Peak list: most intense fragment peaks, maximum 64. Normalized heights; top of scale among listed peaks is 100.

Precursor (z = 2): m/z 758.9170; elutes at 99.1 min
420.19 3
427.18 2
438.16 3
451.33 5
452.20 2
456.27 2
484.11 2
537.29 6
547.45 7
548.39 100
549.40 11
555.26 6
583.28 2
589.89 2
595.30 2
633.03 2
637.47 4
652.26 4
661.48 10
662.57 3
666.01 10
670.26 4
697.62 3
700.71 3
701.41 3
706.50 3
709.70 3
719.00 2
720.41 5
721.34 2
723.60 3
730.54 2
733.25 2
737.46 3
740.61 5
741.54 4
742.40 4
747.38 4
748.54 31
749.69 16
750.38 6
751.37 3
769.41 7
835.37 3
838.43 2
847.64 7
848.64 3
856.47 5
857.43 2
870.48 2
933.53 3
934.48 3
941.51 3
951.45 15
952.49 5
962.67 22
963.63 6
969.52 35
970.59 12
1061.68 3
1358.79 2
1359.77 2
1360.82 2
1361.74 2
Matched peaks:
451.33  y1
548.39  y2
661.48  y3
748.54  y4
847.64  y5
962.67  y6
1061.68  y7
637.47  y9++
666.01  y10++
456.27  b5
555.26  b6
670.26  b7
769.41  b8
856.47  b9
969.52  b10
438.16  b5-H2O
537.29  b6-H2O
652.26  b7-H2O
838.43  b9-H2O
951.45  b10-H2O
941.51  a10
452.20  y1 M+1
549.40  y2 M+1
662.57  y3 M+1
749.69  y4 M+1
848.64  y5 M+1
857.43  b9 M+1
952.49  b10-H2O M+1
963.63  y6 M+1
970.59  b10 M+1
Potential peptides:
* GEGPDVDVSLPK[+304.2071] (confidence 0.99)
PTMs: a TMTpro tag on K12; Formula: C60[13C]7H110N14[15N]2O23; Calculated mass: 1515.8105 Da; Backbone bonds with an ion: 9 of 11; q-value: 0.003; Species: Homo sapiens; Order not shown by the fragments: G1-E2, P4-D5

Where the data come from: Taxonomy: Homo sapiens. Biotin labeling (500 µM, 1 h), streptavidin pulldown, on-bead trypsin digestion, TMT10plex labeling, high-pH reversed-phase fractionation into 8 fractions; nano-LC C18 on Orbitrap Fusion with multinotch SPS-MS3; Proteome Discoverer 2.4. Sample conditions: strain: HEK293A; material: cells; extract: streptavidin pulldown of biotinylated proteins; multiplexed conditions: Galphaq(Q209L)-TurboID, Galphaq(wild type)-TurboID, TurboID-CaaX control. Protein cleavage by trypsin. Peptides were fragmented with CID and the spectra were recorded on Orbitrap Fusion. MS2 resolution: low (0.5 m/z tolerance).